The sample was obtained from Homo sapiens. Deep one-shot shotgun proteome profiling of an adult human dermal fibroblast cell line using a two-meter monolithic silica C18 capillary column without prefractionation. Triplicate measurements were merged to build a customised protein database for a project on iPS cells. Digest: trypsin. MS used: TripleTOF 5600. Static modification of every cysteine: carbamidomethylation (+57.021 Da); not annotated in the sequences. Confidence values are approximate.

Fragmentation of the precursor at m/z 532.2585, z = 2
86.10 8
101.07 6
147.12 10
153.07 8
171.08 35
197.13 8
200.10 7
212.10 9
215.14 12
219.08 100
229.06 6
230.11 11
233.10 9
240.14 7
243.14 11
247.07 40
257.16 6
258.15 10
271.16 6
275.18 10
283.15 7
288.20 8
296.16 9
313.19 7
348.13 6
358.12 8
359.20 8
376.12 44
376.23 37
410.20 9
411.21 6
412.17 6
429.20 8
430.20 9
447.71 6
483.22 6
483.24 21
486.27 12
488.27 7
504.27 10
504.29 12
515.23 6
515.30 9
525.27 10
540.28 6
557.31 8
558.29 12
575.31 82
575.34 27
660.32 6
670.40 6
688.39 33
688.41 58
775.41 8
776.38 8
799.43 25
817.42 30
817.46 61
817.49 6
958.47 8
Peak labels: 219.08 a2 | 575.31 y5 | 817.46 y7 | 376.12 b3 | 247.07 b2 | 376.23 y3 | 688.39 y6 | 799.43 y7-H2O | 215.14 internal EI-CO | 504.29 y4 | 486.27 y4-H2O | 558.29 y5-NH3 | 243.14 internal EI | 258.15 y2-NH3 | 275.18 y2 | 147.12 y1 | 358.12 b3-H2O | 557.31 y5-H2O | 86.10 immonium L/I | 359.20 y3-NH3 | 313.19 internal IAQ | 257.16 y2-H2O | 229.06 b2-H2O | 348.13 a3 | 670.40 y6-H2O
Top hit: DMEIAQTQK
Reliability: confident
Mods: none
Chemical formula: C43H74N12O17S
Calculated mass: 1062.5016 Da
Precursor mass error: +0.8 ppm
Explained intensity: 59%
Cleavages seen: 7 of 8
Protein: Microtubule-associated protein 4 (MAP4, P27816)
Residues: 591-599
Observed mass: 1062.502 Da